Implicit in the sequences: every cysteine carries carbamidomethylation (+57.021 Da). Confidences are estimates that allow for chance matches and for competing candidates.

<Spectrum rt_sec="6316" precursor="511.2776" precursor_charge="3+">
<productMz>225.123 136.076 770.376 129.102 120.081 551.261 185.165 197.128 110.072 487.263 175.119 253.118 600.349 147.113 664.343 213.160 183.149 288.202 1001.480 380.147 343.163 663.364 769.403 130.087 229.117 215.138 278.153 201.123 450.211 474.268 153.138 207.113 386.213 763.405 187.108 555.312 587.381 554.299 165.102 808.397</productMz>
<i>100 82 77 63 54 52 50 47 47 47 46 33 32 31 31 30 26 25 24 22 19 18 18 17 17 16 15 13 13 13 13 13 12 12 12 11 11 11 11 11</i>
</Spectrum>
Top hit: LVVENVDVLTQM(+15.99)R
Match confidence: near certain
Mods: oxidation on M12
Monoisotopic mass: 1530.8076 Da
Explained intensity: 31%
Bonds covered: 7 of 12
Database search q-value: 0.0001
Source protein: Nck-associated protein 1 (Nckap1, P28660)
Fragment matches: y1 175.119, a2 185.165, b2 213.160, internal-VEN 343.163, y3-CH4SO 386.213, y3 450.211, y4-CH4SO 487.263, y4 551.261, b5 555.312, y5-CH4SO 600.349, y5 664.343, y6 763.405, b7 769.403

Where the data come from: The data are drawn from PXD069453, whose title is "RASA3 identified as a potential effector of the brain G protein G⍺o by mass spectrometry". Sample source (organism): Mus musculus. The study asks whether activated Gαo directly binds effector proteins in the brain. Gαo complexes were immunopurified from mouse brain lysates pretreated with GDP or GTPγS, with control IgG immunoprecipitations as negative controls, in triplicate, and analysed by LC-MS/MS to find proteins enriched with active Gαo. Sample details: material: whole brain lysate immunoprecipitate; treatment: control IgG IP; extract: gel plug in-gel tryptic digest. Protein cleavage by trypsin. Instrument of acquisition: Q Exactive Plus.